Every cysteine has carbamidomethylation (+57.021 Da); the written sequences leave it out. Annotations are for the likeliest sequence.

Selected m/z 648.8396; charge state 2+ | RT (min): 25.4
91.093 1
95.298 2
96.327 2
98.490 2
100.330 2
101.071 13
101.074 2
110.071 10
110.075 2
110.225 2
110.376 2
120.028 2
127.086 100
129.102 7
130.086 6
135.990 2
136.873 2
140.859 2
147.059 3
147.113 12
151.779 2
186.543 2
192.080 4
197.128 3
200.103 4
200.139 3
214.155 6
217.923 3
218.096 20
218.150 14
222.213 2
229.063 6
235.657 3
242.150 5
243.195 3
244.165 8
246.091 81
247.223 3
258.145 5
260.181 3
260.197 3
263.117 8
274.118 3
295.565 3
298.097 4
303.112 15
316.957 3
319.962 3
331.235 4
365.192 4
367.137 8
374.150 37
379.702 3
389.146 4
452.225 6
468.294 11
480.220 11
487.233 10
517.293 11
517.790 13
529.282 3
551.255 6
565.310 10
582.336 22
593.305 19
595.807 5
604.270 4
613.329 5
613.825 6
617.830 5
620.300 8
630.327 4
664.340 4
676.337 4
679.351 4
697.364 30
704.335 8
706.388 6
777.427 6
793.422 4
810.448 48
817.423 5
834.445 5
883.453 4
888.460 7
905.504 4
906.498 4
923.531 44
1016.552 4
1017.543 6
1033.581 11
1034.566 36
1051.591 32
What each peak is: 147.11 [y1 +K], 218.15 [y2 +A], 331.24 [y3 +L], 468.29 [y4 +H], 582.34 [y5 +N], 697.36 [y6 +D], 810.45 [y7 +I], 923.53 [y8 +I], 1051.59 [y9 +Q], 246.09 [b2 +[Carbamyl]-AM], 374.15 [b3 +Q], 487.23 [b4 +I], 129.10 [y1-18], 130.09 [y1-17], 200.14 [y2-18], 565.31 [y5-17], 679.35 [y6-18], 793.42 [y7-17], 906.50 [y8-17], 1033.58 [y9-18], 1034.57 [y9-17], 517.29 [y9-18^2+], 517.79 [y9-17^2+], 218.10 [a2], 214.16 [int QI-28], 242.15 [int QI], 365.19 [int NHL], 367.14 [int DNH], 480.22 [int IDNH], 101.07 [immonium Q], 110.07 [immonium H]
Possible sequences:
#1 [Carbamyl]-AMQIIDNHLAK	0.70

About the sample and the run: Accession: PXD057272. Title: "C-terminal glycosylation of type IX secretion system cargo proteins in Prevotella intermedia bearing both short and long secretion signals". The specimen is from Prevotella intermedia ATCC 25611 = DSM 20706. The sample: strain: ATCC 25611; medium: brain-heart infusion and tryptic soy broth with hemin, vitamin K and cysteine; time: 24 h growth. Peptides were generated by digestion with trypsin. Data acquired on Orbitrap Fusion Lumos.